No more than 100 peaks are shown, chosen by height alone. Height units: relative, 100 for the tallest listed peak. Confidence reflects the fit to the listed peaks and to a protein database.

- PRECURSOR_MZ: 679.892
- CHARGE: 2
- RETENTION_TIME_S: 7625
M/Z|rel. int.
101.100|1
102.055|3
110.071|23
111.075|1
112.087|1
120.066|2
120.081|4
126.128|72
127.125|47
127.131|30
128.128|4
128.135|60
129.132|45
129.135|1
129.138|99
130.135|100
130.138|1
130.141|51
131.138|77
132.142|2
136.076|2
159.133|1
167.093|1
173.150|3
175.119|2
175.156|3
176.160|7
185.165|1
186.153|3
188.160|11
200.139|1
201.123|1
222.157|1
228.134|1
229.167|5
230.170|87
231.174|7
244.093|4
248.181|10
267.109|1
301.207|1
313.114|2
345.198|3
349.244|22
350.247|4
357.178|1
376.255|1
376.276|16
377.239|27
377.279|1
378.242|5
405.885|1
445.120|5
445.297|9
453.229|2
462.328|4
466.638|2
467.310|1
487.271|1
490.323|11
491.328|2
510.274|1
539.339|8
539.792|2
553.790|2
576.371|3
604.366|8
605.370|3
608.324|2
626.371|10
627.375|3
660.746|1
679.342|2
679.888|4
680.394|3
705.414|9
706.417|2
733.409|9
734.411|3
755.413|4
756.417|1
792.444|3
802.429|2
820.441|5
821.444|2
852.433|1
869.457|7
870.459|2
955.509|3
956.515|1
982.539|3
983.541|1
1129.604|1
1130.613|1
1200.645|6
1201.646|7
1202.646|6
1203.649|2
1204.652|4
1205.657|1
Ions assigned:
376.276 → y1+ +K[TMT6plex]
539.339 → y2+ +Y
626.371 → y3+ +S
755.413 → y4+ +E
869.457 → y5+ +N
982.539 → y6+ +L
377.239 → b1+ +[TMT6plex]-F
490.323 → b2+ +L
604.366 → b3+ +N
733.409 → b4+ +E
820.441 → b5+ +S
852.433 → y5-NH3+
802.429 → b5-H2O+
349.244 → a1+
462.328 → a2+
576.371 → a3+
705.414 → a4+
792.444 → a5+
679.888 → prec++
357.178 → int LNE
102.055 → E immonium
120.081 → F immonium
136.076 → Y immonium
230.170 → cleaved tag
126.128 → reporter
127.125 → reporter
127.131 → reporter
128.128 → reporter
128.135 → reporter
129.132 → reporter
129.135 → reporter
129.138 → reporter
130.135 → reporter
130.138 → reporter
130.141 → reporter
131.138 → reporter
132.142 → reporter isotope
231.174 → cleaved tag isotope
350.247 → a1+ isotope
377.279 → y1+ isotope
378.242 → b1+ isotope
491.328 → b2+ isotope
605.370 → b3+ isotope
627.375 → y3+ isotope
680.394 → prec++ isotope
706.417 → a4+ isotope
734.411 → b4+ isotope
756.417 → y4+ isotope
821.444 → b5+ isotope
870.459 → y5+ isotope
983.541 → y6+ isotope
First choice: [TMT6plex]-FLNESYK[TMT6plex], probability 99%
Modifications: a TMT 6/10/11-plex tag on the N-terminus and a TMT 6/10/11-plex tag on K7
Calculated monoisotopic mass: 1357.7647 Da
Bonds covered: 6 of 6
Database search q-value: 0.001
Protein: Prostatic acid phosphatase (ACP3, P15309)
Protein positions: 92-98
Precursor neutral mass: 1357.769 Da
Stretches of unproven order: none

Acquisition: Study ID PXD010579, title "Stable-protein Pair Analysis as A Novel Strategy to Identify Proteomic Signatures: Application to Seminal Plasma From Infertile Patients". The material is from Homo sapiens. The study sought seminal plasma proteome signatures of infertile men grouped by semen parameters (normozoospermic, asthenozoospermic, oligozoospermic, azoospermic; 4 each). It used TMT 10-plex quantification in two multiplex pools, each with 8 patient samples plus a pooled internal control, and analysed stable-protein pairs. The single deposited run is one multiplexed pool mixing several patient groups. Sample conditions: material: seminal plasma. The digesting enzyme was trypsin. Acquired on LTQ Orbitrap Velos with HCD.